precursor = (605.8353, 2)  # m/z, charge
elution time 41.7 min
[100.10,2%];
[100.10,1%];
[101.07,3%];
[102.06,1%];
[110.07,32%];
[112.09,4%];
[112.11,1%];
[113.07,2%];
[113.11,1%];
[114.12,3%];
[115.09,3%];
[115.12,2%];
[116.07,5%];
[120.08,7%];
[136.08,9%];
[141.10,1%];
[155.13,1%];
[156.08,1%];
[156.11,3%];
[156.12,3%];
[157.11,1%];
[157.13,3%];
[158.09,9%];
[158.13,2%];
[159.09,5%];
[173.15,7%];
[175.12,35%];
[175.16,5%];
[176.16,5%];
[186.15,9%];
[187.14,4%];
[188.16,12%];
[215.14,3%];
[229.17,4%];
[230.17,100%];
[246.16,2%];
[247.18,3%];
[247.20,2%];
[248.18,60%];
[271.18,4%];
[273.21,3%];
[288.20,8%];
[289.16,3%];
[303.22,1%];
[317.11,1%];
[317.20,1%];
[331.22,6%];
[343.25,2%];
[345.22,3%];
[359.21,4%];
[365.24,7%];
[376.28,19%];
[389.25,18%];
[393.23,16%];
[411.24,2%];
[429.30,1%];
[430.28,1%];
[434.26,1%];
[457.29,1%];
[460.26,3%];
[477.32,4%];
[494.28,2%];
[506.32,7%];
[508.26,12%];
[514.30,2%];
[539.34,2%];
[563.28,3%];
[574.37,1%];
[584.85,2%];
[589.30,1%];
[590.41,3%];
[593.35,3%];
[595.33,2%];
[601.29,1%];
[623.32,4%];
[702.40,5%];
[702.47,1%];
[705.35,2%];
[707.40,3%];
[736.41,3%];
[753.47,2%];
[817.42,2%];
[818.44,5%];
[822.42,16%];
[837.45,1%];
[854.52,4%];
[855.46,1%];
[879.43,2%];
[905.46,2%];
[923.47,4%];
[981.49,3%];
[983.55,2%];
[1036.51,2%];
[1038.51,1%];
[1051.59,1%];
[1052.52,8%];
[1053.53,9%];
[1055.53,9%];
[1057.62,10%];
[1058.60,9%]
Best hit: (tmt)-YLSNDTLR, probability 99%
Intensity explained: 41%; Residues the ladder does not order: none
Peaks accounted for:
mz,ion
230.17,cleaved tag
175.12,y1
389.25,y3
822.42,b5
393.23,b1
136.08,Imm-Y
158.09,y1-NH3
288.20,y2
506.32,b2
365.24,a1
818.44,y7
112.09,Imm-R-NH3
271.18,y2-NH3
923.47,b6
593.35,b3
707.40,b4
705.35,y6
905.46,b6-H2O
157.11,y1-H2O
601.29,y5-NH3
317.11,int(SND)

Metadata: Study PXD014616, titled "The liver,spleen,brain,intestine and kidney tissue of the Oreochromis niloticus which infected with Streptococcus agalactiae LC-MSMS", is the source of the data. The sample under study is from Oreochromis niloticus niloticus. Sample details: fraction: 10. Enzyme used for proteolysis: trypsin. Spectra from Q Exactive, fragmentation method HCD.